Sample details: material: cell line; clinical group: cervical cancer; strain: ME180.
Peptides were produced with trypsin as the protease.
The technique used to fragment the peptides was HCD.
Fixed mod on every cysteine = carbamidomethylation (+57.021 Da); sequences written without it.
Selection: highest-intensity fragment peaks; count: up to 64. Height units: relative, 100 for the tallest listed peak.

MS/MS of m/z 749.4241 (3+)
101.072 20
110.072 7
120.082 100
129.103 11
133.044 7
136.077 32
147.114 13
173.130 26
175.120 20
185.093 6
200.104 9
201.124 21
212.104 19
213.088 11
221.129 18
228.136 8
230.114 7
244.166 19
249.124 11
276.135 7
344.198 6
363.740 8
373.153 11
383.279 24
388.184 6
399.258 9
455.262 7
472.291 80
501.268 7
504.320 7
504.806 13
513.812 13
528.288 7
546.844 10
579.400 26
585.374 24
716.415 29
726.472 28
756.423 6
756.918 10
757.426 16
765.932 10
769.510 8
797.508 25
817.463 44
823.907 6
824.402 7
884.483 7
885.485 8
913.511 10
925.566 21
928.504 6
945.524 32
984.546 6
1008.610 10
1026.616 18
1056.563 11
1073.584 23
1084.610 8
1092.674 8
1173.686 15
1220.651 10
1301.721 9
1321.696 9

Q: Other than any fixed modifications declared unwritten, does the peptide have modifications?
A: No.

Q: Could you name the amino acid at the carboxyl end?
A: That is arginine (R).

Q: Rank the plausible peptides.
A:
#1 RLLPVFAQTFQQTMLPSIR (99%)

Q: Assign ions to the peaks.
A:
| m/z | ion |
|---|---|
| 101.072 | imm. Q |
| 120.082 | imm. F |
| 173.130 | int(SI-CO) |
| 175.120 | y1 |
| 185.093 | int(PS) |
| 200.104 | int(AQ) |
| 201.124 | int(SI) |
| 212.104 | int(QT-H2O) |
| 221.129 | int(TF-CO) |
| 228.136 | y4-NH3^2+ |
| 230.114 | int(QT) |
| 249.124 | int(TF) |
| 276.135 | int(FQ) |
| 344.198 | int(PVF) |
| 363.740 | b6^2+ |
| 383.279 | b3 |
| 399.258 | b7^2+ |
| 455.262 | y4-NH3 |
| 472.291 | y4 |
| 504.806 | b9-H2O^2+ |
| 513.812 | b9^2+ |
| 528.288 | y9-H2O^2+ |
| 579.400 | b5 |
| 585.374 | y5 |
| 716.415 | y6 |
| 726.472 | b6 |
| 756.918 | b13-H2O^2+ |
| 757.426 | b13-H2O^2+ M+1 |
| 765.932 | b13^2+ |
| 769.510 | a7 |
| 797.508 | b7 |
| 817.463 | y7 |
| 925.566 | b8 |
| 928.504 | y8-NH3 |
| 945.524 | y8 |
| 1008.610 | b9-H2O |
| 1026.616 | b9 |
| 1056.563 | y9-NH3 |
| 1073.584 | y9 |
| 1173.686 | b10 |
| 1220.651 | y10 |
| 1321.696 | y11 |

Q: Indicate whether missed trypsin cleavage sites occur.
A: Cleavage did not occur after R1; the total is 1.

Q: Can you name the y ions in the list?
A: y1, y4, y5, y6, y7, y8, y9, y10 and y11.

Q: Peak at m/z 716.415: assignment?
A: Ion y6 is the peak at m/z 716.415: the last 6 residues (MLPSIR), charge 1+.

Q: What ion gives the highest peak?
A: It is imm. F at m/z 120.082: the immonium ion of phenylalanine.